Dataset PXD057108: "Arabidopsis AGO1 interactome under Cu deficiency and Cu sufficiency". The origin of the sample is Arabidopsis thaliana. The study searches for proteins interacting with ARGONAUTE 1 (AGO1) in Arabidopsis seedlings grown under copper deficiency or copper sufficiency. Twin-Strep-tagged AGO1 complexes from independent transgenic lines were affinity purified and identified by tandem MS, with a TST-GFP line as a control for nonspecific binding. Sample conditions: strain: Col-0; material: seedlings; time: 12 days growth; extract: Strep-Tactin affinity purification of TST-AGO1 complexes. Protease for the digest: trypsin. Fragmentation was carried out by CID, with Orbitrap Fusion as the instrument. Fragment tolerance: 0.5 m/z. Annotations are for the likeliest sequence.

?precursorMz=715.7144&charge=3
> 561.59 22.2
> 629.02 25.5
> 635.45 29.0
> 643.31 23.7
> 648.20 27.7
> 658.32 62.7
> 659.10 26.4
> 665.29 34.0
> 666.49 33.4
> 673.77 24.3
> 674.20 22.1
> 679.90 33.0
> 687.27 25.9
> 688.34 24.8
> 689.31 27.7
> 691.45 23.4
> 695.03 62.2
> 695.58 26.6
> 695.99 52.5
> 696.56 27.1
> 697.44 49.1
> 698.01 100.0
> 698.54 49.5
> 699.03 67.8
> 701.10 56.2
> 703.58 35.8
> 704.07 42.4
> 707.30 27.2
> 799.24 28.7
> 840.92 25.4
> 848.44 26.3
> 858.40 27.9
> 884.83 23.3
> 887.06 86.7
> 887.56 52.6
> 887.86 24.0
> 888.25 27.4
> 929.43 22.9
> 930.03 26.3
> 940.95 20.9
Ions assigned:
mz,ion
629.02,y12++
635.45,b12-H2O++
658.32,y6
679.90,b13++
858.40,y8
887.06,y17++
929.43,b18++
Top hit: SWVPPQPPPVAMAEAVEAIR (confidence 0.90)
Molecular formula: C98H153N25O27S; Calculated mass: 2144.1088 Da; Matched intensity: 20%; Backbone bonds with an ion: 6 of 19; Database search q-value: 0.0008; Protein match: Peroxisomal membrane protein PEX14 (PEX14, Q9FXT6); Protein's organism: Arabidopsis thaliana